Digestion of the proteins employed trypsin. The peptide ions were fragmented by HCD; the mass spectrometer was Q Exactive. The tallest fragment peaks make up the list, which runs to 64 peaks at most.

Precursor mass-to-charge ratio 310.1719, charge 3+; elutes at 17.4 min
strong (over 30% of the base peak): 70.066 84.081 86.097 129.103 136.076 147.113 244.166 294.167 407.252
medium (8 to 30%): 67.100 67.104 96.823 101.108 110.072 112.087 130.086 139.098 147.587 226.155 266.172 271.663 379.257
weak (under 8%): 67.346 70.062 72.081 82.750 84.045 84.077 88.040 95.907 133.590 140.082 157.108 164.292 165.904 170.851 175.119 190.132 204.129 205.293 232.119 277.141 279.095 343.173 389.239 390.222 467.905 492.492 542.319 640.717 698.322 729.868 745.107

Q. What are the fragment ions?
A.
| m/z | ion |
|---|---|
| 86.10 | imm. L/I |
| 136.08 | imm. Y |
| 70.07 | imm. P |
| 294.17 | b_2 |
| 244.17 | y_2 |
| 84.08 | imm. K-NH3 |
| 129.10 | y_1-H2O |
| 407.25 | b_3 |
| 147.11 | y_1 |
| 110.07 | imm. H |
| 130.09 | y_1-NH3 |
| 147.59 | b_2++ |
| 379.26 | a_3 |
| 101.11 | imm. K |
| 226.16 | y_2-H2O |
| 112.09 | imm. R-NH3 |
| 266.17 | a_2 |
| 204.13 | b_3++ |
| 277.14 | b_2-NH3 |
| 343.17 | b_5++ |
| 389.24 | b_3-H2O |
| 279.10 | int(YD) |
| 390.22 | b_3-NH3 |
| 88.04 | imm. D |

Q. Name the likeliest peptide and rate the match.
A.
  RHLYDPK (90%)

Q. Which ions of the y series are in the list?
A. y1 and y2.